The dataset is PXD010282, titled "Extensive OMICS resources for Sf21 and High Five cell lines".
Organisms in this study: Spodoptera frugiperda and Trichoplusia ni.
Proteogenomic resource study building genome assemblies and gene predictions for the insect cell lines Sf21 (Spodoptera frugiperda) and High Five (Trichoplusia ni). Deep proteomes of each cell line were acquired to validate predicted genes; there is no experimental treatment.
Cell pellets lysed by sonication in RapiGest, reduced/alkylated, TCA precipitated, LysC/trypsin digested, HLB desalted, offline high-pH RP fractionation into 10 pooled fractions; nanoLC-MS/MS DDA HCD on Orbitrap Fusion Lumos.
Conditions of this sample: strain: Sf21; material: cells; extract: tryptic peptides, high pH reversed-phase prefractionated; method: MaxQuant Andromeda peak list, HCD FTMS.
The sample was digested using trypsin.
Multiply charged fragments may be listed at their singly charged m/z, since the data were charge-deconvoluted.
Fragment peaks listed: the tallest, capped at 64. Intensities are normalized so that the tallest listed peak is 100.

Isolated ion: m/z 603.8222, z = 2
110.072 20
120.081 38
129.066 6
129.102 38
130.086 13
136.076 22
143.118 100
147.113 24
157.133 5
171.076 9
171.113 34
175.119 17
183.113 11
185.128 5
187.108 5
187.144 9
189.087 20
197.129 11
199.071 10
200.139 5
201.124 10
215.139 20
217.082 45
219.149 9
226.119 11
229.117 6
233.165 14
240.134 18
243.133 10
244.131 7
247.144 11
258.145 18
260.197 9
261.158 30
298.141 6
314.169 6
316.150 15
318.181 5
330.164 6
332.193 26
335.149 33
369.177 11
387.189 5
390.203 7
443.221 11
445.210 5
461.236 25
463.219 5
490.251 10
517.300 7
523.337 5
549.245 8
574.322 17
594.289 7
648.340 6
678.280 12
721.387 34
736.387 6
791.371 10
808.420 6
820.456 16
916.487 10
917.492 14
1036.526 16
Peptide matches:
1. GLSEVFIEANK | 99%
Calculated mass: 1205.6292 Da
Matched intensity: 70%
Backbone bonds with an ion: 9 of 10
Organism: Spodoptera frugiperda
Fragment annotation: 147.11 -> y1, 261.16 -> y2, 332.19 -> y3, 461.24 -> y4, 574.32 -> y5, 721.39 -> y6, 820.46 -> y7, 1036.53 -> y9, 171.11 -> b2, 258.15 -> b3, 387.19 -> b4, 129.10 -> y1-H2O, 130.09 -> y1-NH3, 244.13 -> y2-NH3, 443.22 -> y4-H2O, 240.13 -> b3-H2O, 369.18 -> b4-H2O, 143.12 -> a2, 183.11 -> int(LS-H2O), 189.09 -> int(SE-CO), 199.07 -> int(SE-H2O), 201.12 -> int(LS), 215.14 -> int(IE-CO), 217.08 -> int(SE), 219.15 -> int(VF-CO), 229.12 -> int(EV), 243.13 -> int(IE), 247.14 -> int(VF), 298.14 -> int(SEV-H2O), 314.17 -> int(IEA), 316.15 -> int(SEV), 330.16 -> int(LSE), 390.20 -> int(FIE), 463.22 -> int(SEVF), 120.08 -> imm. F